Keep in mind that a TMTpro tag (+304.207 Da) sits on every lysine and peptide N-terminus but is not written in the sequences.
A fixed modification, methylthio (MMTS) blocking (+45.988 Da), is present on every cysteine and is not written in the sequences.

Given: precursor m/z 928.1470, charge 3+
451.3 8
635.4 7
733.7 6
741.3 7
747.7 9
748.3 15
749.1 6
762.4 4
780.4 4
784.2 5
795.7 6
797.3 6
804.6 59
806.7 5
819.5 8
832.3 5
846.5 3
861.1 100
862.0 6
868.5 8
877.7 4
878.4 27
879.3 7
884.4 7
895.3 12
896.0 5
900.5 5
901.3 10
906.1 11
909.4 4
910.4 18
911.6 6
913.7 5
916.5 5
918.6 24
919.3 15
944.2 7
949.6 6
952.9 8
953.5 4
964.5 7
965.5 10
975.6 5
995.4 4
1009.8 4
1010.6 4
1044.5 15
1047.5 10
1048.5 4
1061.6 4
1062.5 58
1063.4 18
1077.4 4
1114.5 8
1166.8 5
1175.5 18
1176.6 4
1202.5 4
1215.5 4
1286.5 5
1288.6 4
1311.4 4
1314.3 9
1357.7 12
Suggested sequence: GGALAEDEPAAAHLLPSPYS(ph)K - more likely than not, 70%; else GGALAEDEPAAAHLLPSPY(ph)SK - less likely, 20%; else GGALAEDEPAAAHLLPS(ph)PYSK - less likely, 5%
Source protein: Kinesin-like protein KIF26B (KIF26B, Q2KJY2)
Position in protein: 1833-1853
Ions assigned for the leading candidate:
451.3 8 y1
635.4 7 ?
733.7 6 ?
741.3 7 ?
747.7 9 ?
748.3 15 b13^2
749.1 6 y10^2
762.4 4 ?
780.4 4 y4-98
784.2 5 ?
795.7 6 ?
797.3 6 ?
804.6 59 b14^2
806.7 5 ?
819.5 8 y13-98^2
832.3 5 ?
846.5 3 ?
861.1 100 b15^2
862.0 6 ?
868.5 8 y13^2
877.7 4 ?
878.4 27 y4
879.3 7 y4 13C
884.4 7 ?
895.3 12 ?
896.0 5 ?
900.5 5 ?
901.3 10 ?
906.1 11 ?
909.4 4 ?
910.4 18 ?
911.6 6 ?
913.7 5 ?
916.5 5 ?
918.6 24 ?
919.3 15 ?
944.2 7 ?
949.6 6 ?
952.9 8 ?
953.5 4 ?
964.5 7 y6-98
965.5 10 y5
975.6 5 ?
995.4 4 ?
1009.8 4 ?
1010.6 4 ?
1044.5 15 y6-18
1047.5 10 b8
1048.5 4 b8 13C
1061.6 4 ?
1062.5 58 y6
1063.4 18 y6 13C
1077.4 4 ?
1114.5 8 ?
1166.8 5 ?
1175.5 18 y7
1176.6 4 y7 13C
1202.5 4 ?
1215.5 4 b10
1286.5 5 b11
1288.6 4 y8
1311.4 4 ?
1314.3 9 ?
1357.7 12 b12

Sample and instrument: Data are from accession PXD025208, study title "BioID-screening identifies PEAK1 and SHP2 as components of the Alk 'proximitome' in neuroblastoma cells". Organism of origin: Homo sapiens. Sample conditions: strain: neuroblastoma cell line expressing inducible ALK-BirA*; material: cells; extract: streptavidin pull-down of biotinylated proteins. Digested with trypsin. Fragmentation: CID; instrument: Orbitrap Fusion Lumos. Fragments were measured at unit resolution, so match them within 0.5 m/z.